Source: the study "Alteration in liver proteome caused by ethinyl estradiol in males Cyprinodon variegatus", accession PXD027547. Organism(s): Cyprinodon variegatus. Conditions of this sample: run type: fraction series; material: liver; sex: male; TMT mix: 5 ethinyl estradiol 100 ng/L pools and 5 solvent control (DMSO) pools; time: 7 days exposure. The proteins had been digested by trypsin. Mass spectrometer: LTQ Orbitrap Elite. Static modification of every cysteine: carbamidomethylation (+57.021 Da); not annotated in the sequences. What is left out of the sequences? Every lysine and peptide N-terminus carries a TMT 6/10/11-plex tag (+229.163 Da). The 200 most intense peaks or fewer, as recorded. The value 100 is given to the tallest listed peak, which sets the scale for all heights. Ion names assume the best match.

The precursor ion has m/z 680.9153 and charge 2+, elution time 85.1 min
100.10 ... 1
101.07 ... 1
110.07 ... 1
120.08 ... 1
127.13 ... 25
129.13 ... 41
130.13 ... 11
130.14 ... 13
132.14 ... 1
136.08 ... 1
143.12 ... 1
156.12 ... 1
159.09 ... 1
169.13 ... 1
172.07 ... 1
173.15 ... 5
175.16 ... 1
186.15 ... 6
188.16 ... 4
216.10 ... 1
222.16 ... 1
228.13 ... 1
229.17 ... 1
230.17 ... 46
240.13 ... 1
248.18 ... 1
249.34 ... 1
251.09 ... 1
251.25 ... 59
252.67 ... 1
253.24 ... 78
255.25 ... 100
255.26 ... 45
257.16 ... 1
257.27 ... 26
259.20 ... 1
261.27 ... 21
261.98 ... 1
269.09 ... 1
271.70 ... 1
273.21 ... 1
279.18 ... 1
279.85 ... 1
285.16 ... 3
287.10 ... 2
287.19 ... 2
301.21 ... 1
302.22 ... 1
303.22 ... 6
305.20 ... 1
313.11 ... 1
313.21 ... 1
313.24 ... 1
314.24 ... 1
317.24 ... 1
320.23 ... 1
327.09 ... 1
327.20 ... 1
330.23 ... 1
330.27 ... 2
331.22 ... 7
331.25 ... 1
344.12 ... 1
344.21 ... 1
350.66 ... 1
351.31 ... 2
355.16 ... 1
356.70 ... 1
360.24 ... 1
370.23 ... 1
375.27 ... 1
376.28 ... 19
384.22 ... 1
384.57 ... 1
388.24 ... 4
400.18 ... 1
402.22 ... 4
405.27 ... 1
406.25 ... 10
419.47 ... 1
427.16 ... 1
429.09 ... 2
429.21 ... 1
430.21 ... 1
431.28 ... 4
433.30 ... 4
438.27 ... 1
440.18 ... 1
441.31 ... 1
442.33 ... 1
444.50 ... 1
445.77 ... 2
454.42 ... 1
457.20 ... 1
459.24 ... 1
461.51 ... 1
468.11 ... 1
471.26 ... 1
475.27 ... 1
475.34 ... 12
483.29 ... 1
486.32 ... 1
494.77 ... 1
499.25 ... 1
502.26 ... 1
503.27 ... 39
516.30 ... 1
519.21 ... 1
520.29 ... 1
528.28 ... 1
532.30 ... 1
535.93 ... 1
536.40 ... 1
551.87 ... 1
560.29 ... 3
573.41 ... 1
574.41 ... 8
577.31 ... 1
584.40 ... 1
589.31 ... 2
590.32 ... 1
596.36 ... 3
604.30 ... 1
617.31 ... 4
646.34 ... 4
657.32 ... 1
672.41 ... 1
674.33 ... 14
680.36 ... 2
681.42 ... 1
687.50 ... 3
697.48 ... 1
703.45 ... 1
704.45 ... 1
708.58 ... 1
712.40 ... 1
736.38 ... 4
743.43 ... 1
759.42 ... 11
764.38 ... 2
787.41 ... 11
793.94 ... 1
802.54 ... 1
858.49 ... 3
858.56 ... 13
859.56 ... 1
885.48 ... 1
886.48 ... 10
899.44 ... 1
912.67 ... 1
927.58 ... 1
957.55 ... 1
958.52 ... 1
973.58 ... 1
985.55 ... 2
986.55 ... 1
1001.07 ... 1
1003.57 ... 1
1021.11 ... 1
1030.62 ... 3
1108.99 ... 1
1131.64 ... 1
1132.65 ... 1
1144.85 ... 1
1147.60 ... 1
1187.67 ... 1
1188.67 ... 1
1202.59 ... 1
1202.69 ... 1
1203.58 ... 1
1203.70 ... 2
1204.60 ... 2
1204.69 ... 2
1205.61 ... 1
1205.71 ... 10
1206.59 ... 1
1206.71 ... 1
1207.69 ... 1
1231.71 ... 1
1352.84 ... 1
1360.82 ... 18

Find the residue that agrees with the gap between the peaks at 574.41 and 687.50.
The step is 113.09; leucine or isoleucine (L/I) has residue mass 113.08 and matches it.

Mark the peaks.
  376.28 y1
  475.34 y2
  574.41 y3
  687.50 y4
  858.56 y6
  973.58 y7
  1030.62 y8
  331.22 b1
  388.24 b2
  503.27 b3
  560.29 b4
  674.33 b5
  787.41 b6
  886.48 b7
  985.55 b8
  370.23 b2-H2O
  303.22 a1
  360.24 a2
  475.27 a3
  532.30 a4
  646.34 a5
  759.42 a6
  858.49 a7
  957.55 a8
  1360.82 parent
  285.16 internal-GNI
  287.10 internal-N(deam)GN
  327.20 internal-NIV
  344.12 internal-GN(deam)GN
  384.22 internal-GNIV
  400.18 internal-N(deam)GNI
  230.17 intact tag
  127.13 tag reporter
  129.13 tag reporter
  130.13 tag reporter
  130.14 tag reporter
  859.56 y6 isotope

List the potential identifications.
TGN(deam)GNIVVK 99%

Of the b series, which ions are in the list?
b1, b2, b3, b4, b5, b6, b7 and b8.

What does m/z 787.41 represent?
The ion b6 gives the peak at m/z 787.41; it corresponds to the first 6 residues (TGNGNI), charge 1+.